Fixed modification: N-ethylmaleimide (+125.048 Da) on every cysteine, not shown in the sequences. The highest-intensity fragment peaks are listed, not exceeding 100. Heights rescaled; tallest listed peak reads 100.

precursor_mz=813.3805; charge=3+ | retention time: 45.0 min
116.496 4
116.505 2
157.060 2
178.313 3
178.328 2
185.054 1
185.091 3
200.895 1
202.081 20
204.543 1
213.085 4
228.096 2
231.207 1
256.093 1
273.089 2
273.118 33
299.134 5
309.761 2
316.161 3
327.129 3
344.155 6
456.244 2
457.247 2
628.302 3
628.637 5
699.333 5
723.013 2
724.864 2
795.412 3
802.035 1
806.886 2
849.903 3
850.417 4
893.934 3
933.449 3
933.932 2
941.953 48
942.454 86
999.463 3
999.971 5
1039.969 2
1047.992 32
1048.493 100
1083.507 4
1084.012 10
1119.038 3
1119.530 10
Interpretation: SNAAPDPSSYSIAAYGQESPNRR
Confidence in the match: 0.90
Intensity explained: 59% | Backbone bonds with an ion: 7 of 22 | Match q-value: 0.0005 | Precursor neutral mass: 2437.120 Da
Annotated peaks: y13²⁺ 724.864; y15²⁺ 849.903; y17²⁺ 941.953; y18²⁺ 999.463; y19²⁺ 1047.992; y20²⁺ 1083.507; y21²⁺ 1119.038; b2 202.081; b3 273.118; b4 344.155; y17-NH3²⁺ 933.449; b2-NH3 185.054; b3-NH3 256.093; b4-NH3 327.129; a4 316.161; int SPN 299.134; y17²⁺ isotope 942.454; y18²⁺ isotope 999.971

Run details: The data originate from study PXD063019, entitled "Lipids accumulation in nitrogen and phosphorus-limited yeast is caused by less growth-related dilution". Organisms in this study: Yarrowia lipolytica and Rhodotorula toruloides. Recorded for this sample: strain: IFO0880; material: cells; method: label-free data-dependent acquisition, Orbitrap Fusion Lumos. Peptides were produced with trypsin as the protease. Fragmentation method: HCD.